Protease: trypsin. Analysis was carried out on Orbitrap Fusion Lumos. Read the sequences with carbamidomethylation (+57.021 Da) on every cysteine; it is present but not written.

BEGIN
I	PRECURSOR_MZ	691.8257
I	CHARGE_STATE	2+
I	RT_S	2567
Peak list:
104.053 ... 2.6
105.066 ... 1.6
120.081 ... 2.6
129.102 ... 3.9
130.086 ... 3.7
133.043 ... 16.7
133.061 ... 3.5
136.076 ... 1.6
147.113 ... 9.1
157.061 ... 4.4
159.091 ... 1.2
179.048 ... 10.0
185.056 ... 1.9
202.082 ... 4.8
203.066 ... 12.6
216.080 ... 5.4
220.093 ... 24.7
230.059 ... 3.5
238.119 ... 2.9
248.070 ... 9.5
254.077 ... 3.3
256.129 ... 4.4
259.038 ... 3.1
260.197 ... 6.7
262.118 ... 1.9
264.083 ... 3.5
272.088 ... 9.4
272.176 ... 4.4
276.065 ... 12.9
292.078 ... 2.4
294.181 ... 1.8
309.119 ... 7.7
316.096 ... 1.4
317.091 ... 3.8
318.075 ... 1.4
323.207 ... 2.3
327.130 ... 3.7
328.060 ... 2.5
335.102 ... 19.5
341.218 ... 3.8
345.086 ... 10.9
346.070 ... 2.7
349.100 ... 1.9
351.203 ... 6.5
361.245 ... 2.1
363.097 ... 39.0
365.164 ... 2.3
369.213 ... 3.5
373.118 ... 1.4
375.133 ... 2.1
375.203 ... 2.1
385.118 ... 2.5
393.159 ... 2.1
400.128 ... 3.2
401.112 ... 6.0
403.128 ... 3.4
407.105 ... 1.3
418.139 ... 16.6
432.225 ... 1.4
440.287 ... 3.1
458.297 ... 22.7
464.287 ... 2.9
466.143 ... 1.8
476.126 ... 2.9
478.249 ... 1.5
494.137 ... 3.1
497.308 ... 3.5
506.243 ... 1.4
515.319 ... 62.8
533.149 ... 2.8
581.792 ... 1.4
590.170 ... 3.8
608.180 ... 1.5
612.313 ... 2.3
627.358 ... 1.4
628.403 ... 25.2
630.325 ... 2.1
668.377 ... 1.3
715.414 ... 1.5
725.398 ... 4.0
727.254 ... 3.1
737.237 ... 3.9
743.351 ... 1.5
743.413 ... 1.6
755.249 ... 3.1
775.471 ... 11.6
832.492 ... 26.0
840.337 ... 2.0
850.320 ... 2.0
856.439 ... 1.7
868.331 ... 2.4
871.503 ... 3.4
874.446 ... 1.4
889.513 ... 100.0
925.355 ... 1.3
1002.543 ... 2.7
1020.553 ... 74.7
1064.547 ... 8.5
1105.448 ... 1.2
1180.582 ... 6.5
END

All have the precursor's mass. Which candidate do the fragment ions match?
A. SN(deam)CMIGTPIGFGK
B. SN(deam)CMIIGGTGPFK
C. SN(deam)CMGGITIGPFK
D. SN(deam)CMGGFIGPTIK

It is D, SN(deam)CMGGFIGPTIK. In terms of matched b and y ions, the counts are 8 for A, 8 for B, 11 for C and 18 for D.

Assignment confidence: 95%
Explained peaks: 147.113 = y1+; 260.197 = y2+; 361.245 = y3+; 458.297 = y4+; 515.319 = y5+; 628.403 = y6+; 775.471 = y7+; 832.492 = y8+; 889.513 = y9+; 1020.553 = y10+; 1180.582 = y11+; 203.066 = b2+; 363.097 = b3+; 494.137 = b4+; 608.180 = b6+; 755.249 = b7+; 868.331 = b8+; 925.355 = b9+; 129.102 = y1-H2O+; 130.086 = y1-NH3+; 440.287 = y4-H2O+; 497.308 = y5-H2O+; 871.503 = y9-H2O+; 1002.543 = y10-H2O+; 581.792 = y11-H2O++; 185.056 = b2-H2O+; 345.086 = b3-H2O+; 346.070 = b3-NH3+; 476.126 = b4-H2O+; 533.149 = b5-H2O+; 590.170 = b6-H2O+; 737.237 = b7-H2O+; 850.320 = b8-H2O+; 1105.448 = b11-H2O+; 335.102 = a3+; 466.143 = a4+; 727.254 = a7+; 840.337 = a8+; 238.119 = internal-GPT-H2O; 248.070 = internal-N(deam)C-CO; 256.129 = internal-GPT; 262.118 = internal-GGF; 264.083 = internal-CM-CO; 276.065 = internal-N(deam)C; 292.078 = internal-CM; 349.100 = internal-CMG; 369.213 = internal-IGPT; 375.203 = internal-GGFI; 393.159 = internal-MGGF; 407.105 = internal-N(deam)CM; 104.053 = M immonium; 120.081 = F immonium; 133.043 = C(cam) immonium